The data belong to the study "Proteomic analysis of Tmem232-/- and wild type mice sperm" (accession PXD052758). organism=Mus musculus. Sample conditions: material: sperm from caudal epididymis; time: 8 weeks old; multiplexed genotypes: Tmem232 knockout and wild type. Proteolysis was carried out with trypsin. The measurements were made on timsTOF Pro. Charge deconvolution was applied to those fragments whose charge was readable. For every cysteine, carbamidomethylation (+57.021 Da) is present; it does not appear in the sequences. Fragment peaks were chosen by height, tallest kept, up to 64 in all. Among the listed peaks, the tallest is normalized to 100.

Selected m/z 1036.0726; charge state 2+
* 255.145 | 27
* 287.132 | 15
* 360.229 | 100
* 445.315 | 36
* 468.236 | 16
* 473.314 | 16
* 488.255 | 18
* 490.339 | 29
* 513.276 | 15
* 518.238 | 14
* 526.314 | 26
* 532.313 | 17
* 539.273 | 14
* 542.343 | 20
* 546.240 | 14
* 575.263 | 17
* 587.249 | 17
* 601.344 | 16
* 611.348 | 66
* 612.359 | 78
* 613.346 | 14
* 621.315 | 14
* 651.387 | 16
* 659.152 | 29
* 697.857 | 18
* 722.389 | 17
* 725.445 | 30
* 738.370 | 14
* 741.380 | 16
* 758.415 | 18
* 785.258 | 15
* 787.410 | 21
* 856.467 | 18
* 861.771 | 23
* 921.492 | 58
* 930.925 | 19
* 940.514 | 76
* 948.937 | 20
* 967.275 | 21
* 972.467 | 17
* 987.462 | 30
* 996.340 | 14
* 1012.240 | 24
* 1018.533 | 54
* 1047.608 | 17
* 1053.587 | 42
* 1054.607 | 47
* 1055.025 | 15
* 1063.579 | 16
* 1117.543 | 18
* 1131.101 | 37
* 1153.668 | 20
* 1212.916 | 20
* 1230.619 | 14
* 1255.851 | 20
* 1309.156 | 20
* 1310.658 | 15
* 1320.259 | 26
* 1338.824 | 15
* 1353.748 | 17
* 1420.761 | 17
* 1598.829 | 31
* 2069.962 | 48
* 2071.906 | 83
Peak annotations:
| m/z | ion |
|---|---|
| 360.229 | b3 |
| 445.315 | a4 |
| 473.314 | b4 |
| 611.348 | y5 |
| 787.410 | b7-H2O |
| 856.467 | y15(2+) |
| 921.492 | y16-NH3(2+) |
| 940.514 | y8 |
| 1018.533 | b9 |
| 1053.587 | y9 |
| 1420.761 | y13-H2O |
| 1598.829 | y14 |
Interpretation: VLFICTANVIDTIPEPLR (0.90)
Monoisotopic mass: 2070.1183 Da
Precursor mass error: +5.9 ppm
Bonds covered: 5 of 17
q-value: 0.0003
Measured neutral mass: 2070.131 Da
Order not shown by the fragments: V1-F3, C5-V9, D11-I13, P14-R18